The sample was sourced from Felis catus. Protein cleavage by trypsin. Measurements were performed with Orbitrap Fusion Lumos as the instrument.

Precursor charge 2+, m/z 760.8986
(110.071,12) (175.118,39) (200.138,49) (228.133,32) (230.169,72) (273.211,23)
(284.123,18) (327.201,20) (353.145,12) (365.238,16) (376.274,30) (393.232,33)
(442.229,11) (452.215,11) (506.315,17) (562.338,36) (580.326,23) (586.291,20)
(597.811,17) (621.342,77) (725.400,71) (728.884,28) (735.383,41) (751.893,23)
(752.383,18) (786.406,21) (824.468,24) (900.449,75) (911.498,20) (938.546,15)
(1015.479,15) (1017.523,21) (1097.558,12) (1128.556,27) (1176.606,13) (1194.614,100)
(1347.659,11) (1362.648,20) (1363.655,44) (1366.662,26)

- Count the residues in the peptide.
  Residue count: 11.

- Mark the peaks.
  y1 = 175.118 | cleaved tag = 230.169 | a1 = 365.238 | b1 = 393.232 | b2 = 506.315 | b3 = 621.342 | b4 = 735.383 | p-H2O²⁺ = 751.893 | p-NH3²⁺ = 752.383 | y7 = 786.406 | y8 = 900.449 | y9 = 1015.479 | b7 = 1017.523 | y10 = 1128.556

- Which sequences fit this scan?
  - [+229.1629]-YLDNPNALSER 99%

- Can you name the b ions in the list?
  b1, b2, b3, b4 and b7.